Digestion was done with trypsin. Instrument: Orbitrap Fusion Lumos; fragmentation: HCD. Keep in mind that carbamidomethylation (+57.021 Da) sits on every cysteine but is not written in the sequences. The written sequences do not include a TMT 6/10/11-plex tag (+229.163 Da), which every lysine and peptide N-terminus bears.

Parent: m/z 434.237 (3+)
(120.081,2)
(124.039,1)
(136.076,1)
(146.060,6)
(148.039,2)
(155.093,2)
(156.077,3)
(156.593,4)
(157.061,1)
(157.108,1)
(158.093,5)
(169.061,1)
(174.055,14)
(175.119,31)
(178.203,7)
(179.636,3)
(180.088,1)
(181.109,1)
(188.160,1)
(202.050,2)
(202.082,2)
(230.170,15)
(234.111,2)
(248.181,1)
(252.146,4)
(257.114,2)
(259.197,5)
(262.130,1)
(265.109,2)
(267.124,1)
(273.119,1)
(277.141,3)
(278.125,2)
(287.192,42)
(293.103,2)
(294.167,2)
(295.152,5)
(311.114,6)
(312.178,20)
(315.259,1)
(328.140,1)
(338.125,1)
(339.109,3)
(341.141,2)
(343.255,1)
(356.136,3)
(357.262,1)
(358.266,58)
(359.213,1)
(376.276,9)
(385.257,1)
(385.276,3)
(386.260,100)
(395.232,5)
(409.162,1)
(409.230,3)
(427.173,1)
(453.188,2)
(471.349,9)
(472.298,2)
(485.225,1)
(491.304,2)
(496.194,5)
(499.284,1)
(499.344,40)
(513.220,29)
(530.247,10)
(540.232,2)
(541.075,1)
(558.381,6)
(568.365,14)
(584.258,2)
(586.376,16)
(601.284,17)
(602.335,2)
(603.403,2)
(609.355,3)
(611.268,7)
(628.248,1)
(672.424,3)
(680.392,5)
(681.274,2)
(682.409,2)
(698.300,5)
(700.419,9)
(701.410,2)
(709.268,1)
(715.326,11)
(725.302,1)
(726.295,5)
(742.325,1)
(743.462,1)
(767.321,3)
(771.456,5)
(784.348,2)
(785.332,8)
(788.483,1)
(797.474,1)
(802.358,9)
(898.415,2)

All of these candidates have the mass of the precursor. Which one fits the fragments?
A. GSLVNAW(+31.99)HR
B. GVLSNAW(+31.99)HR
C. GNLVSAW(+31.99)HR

GVLSNAW(+31.99)HR, candidate B. Matched b and y ions by option: 10 for A, 13 for B and 8 for C.

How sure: fairly high, 90%
What each peak is: 175.119 -> y(1) | 312.178 -> y(2) | 156.593 -> y(2) 2+ | 530.247 -> y(3) | 601.284 -> y(4) | 715.326 -> y(5) | 802.358 -> y(6) | 287.192 -> b(1) | 386.260 -> b(2) | 499.344 -> b(3) | 586.376 -> b(4) | 700.419 -> b(5) | 771.456 -> b(6) | 157.108 -> y(1)-H2O | 158.093 -> y(1)-NH3 | 294.167 -> y(2)-H2O | 295.152 -> y(2)-NH3 | 513.220 -> y(3)-NH3 | 257.114 -> y(3)-NH3 2+ | 584.258 -> y(4)-NH3 | 698.300 -> y(5)-NH3 | 784.348 -> y(6)-H2O | 785.332 -> y(6)-NH3 | 898.415 -> y(7)-NH3 | 568.365 -> b(4)-H2O | 682.409 -> b(5)-H2O | 259.197 -> a(1) | 358.266 -> a(2) | 471.349 -> a(3) | 558.381 -> a(4) | 672.424 -> a(5) | 743.462 -> a(6) | 202.082 -> int SN | 273.119 -> int SNA | 328.140 -> int W(+31.99)H-CO | 356.136 -> int W(+31.99)H | 427.173 -> int AW(+31.99)H | 230.170 -> cleaved tag